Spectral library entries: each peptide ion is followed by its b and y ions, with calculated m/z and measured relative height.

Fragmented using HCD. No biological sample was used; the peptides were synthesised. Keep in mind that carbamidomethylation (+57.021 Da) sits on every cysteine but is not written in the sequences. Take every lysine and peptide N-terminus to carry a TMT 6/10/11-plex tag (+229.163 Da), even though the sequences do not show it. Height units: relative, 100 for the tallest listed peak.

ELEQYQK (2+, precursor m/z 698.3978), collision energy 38
<pre>
Peak: 359.213 / 100 b1
Peak: 376.276 / 66 y1
Peak: 472.297 / 41 b2
Peak: 504.334 / 49 y2
Peak: 601.339 / 66 b3
Peak: 667.398 / 47 y3
Peak: 729.398 / 63 b4
Peak: 795.456 / 33 y4
Peak: 892.461 / 32 b5
Peak: 924.499 / 28 y5
Peak: 1020.520 / 24 b6
Peak: 1037.583 / 31 y6
</pre>

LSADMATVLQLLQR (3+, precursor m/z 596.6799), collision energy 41
<pre>
Peak: 175.119 / 26 y1
Peak: 303.178 / 12 y2
Peak: 343.254 / 9 b1
Peak: 416.262 / 16 y3
Peak: 430.286 / 6 b2
Peak: 501.323 / 5 b3
Peak: 529.346 / 19 y4
Peak: 616.350 / 100 b4
Peak: 657.404 / 31 y5
Peak: 747.391 / 37 b5
Peak: 770.488 / 38 y6
Peak: 818.428 / 18 b6
Peak: 869.557 / 13 y7
Peak: 919.476 / 13 b7
Peak: 970.604 / 12 y8
Peak: 1018.544 / 5 b8
</pre>

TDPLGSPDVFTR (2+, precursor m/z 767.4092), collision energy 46
<pre>
Peak: 175.119 / 48 y1
Peak: 276.167 / 10 y2
Peak: 331.218 / 24 b1
Peak: 423.235 / 9 y3
Peak: 446.245 / 100 b2
Peak: 522.303 / 57 y4
Peak: 543.298 / 14 b3
Peak: 602.304 / 1 y11^2
Peak: 637.330 / 2 y5
Peak: 656.382 / 11 b4
Peak: 713.403 / 13 b5
Peak: 734.383 / 6 y6
Peak: 800.435 / 8 b6
Peak: 821.415 / 2 y7
Peak: 878.437 / 5 y8
Peak: 991.521 / 2 y9
Peak: 1012.515 / 10 b8
Peak: 1088.573 / 23 y10
</pre>

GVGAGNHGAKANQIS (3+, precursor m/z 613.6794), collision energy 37
<pre>
Peak: 110.071 / 72 immonium H
Peak: 386.260 / 10 b2
Peak: 411.725 / 27 b7^2
Peak: 440.235 / 36 b8^2
Peak: 443.282 / 6 b3
Peak: 475.754 / 16 b9^2
Peak: 514.319 / 10 b4
Peak: 571.340 / 18 b5
Peak: 654.383 / 9 b10^2
Peak: 685.383 / 100 b6
Peak: 689.901 / 7 b11^2
Peak: 746.923 / 21 b12^2
Peak: 810.952 / 7 b13^2
Peak: 822.442 / 7 b7
Peak: 889.530 / 9 y6
Peak: 960.568 / 8 y7
Peak: 1017.589 / 21 y8
</pre>

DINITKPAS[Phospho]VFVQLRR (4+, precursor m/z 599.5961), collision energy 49
<pre>
Peak: 166.114 / 1 y2^2
Peak: 175.119 / 100 y1
Peak: 222.656 / 3 y3^2
Peak: 331.220 / 4 y2
Peak: 336.219 / 8 y5^2
Peak: 345.197 / 71 b1
Peak: 409.753 / 5 y6^2
Peak: 444.304 / 4 y3
Peak: 458.281 / 37 b2
Peak: 572.324 / 78 b3
Peak: 656.405 / 3 b8^2
Peak: 671.431 / 4 y5
Peak: 685.408 / 17 b4
Peak: 786.456 / 10 b5
Peak: 818.500 / 2 y6
</pre>

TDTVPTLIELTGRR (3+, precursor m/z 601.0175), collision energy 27
<pre>
Peak: 175.119 / 78 y1
Peak: 301.690 / 56 y5^2
Peak: 366.212 / 11 y6^2
Peak: 388.242 / 22 y3
Peak: 422.754 / 22 y7^2
Peak: 446.245 / 44 b2
Peak: 489.289 / 22 y4
Peak: 547.292 / 22 b3
Peak: 578.346 / 44 y10^2
Peak: 646.361 / 100 b4
Peak: 678.404 / 44 y12^2
Peak: 731.416 / 22 y6
Peak: 813.967 / 44 b13^2
Peak: 844.461 / 33 b6
Peak: 957.545 / 22 b7
</pre>

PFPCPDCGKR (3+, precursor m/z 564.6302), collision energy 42
<pre>
Peak: 175.119 / 59 y1
Peak: 327.223 / 4 b1
Peak: 375.218 / 100 y4^2
Peak: 474.291 / 76 b2
Peak: 481.258 / 11 y6^2
Peak: 561.273 / 11 y7^2
Peak: 609.800 / 49 y8^2
Peak: 683.334 / 6 y9^2
Peak: 731.375 / 11 b4
Peak: 749.429 / 17 y4
Peak: 759.386 / 6 b9^2
Peak: 864.456 / 2 y5
Peak: 943.455 / 15 b6
Peak: 961.509 / 14 y6
Peak: 1121.539 / 5 y7
Peak: 1218.592 / 19 y8
Peak: 1365.661 / 4 y9
</pre>

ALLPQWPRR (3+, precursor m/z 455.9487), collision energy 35
<pre>
Peak: 175.119 / 45 y1
Peak: 214.640 / 12 y3^2
Peak: 301.207 / 21 b1
Peak: 307.680 / 6 y4^2
Peak: 331.220 / 2 y2
Peak: 414.291 / 76 b2
Peak: 420.235 / 21 y6^2
Peak: 428.273 / 28 y3
Peak: 476.777 / 4 y7^2
Peak: 527.375 / 100 b3
Peak: 533.319 / 4 y8^2
Peak: 596.364 / 8 b8^2
Peak: 614.352 / 7 y4
Peak: 624.428 / 2 b4
Peak: 742.411 / 2 y5
Peak: 752.487 / 16 b5
Peak: 839.464 / 9 y6
Peak: 938.566 / 1 b6
</pre>

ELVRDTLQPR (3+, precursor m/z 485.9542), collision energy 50
<pre>
Peak: 175.119 / 43 y1
Peak: 272.172 / 31 y2
Peak: 359.213 / 100 b1
Peak: 364.237 / 5 b4^2
Peak: 365.198 / 6 y6^2
Peak: 400.230 / 7 y3
Peak: 421.750 / 23 b5^2
Peak: 443.249 / 1 y7^2
Peak: 472.297 / 61 b2
Peak: 513.314 / 11 y4
Peak: 571.365 / 17 b3
Peak: 614.362 / 18 y5
Peak: 729.389 / 9 y6
Peak: 842.493 / 1 b5
Peak: 943.541 / 1 b6
</pre>

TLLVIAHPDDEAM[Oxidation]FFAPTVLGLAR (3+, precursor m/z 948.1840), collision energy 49
<pre>
Peak: 175.119 / 16 y1
Peak: 246.156 / 3 y2
Peak: 331.218 / 34 b1
Peak: 359.240 / 1 y3
Peak: 416.262 / 3 y4
Peak: 444.302 / 62 b2
Peak: 489.321 / 1 b7^2
Peak: 557.386 / 100 b3
Peak: 595.361 / 1 b9^2
Peak: 652.874 / 2 b10^2
Peak: 656.454 / 76 b4
Peak: 717.396 / 2 b11^2
Peak: 729.462 / 2 y7
Peak: 769.539 / 26 b5
Peak: 826.515 / 8 y8
Peak: 840.576 / 16 b6
Peak: 897.552 / 4 y9
Peak: 977.635 / 1 b7
Peak: 1044.620 / 3 y10
Peak: 1191.688 / 3 y11
</pre>